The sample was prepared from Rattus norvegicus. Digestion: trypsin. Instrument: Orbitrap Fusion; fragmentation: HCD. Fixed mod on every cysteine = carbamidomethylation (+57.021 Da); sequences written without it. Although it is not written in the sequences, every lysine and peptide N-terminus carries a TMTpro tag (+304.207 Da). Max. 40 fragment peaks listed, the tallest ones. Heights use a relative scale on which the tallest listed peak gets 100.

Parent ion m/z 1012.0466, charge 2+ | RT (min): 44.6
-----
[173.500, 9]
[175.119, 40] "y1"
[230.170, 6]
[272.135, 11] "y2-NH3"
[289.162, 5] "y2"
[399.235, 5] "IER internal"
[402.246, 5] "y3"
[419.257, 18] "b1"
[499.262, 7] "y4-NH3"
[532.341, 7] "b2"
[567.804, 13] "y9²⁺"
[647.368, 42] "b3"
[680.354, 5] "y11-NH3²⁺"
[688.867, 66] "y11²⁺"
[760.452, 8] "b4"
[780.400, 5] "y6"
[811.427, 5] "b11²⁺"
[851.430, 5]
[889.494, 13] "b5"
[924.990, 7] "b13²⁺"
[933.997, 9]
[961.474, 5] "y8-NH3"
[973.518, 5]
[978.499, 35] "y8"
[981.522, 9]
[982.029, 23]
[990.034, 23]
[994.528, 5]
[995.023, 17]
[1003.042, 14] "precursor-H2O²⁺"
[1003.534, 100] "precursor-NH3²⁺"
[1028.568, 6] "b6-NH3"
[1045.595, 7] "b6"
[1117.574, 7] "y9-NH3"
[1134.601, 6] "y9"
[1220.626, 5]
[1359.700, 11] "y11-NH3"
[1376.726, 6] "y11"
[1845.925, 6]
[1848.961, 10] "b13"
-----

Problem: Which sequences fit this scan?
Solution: NLDIERPTYTNLNR
Confidence in the match: 99%
Not ruled out: none in contention

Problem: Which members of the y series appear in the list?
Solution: y1, y2, y3, y6, y8, y9 and y11.

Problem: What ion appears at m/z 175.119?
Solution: At m/z 175.119 the ion is y1, which denotes the last residue (R), charge 1+.

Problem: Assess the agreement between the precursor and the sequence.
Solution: Calculation gives m/z 1012.0482, hence an error of -1.6 ppm.

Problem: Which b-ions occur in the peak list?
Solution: b1, b2, b3, b4, b5, b6, b11 and b13.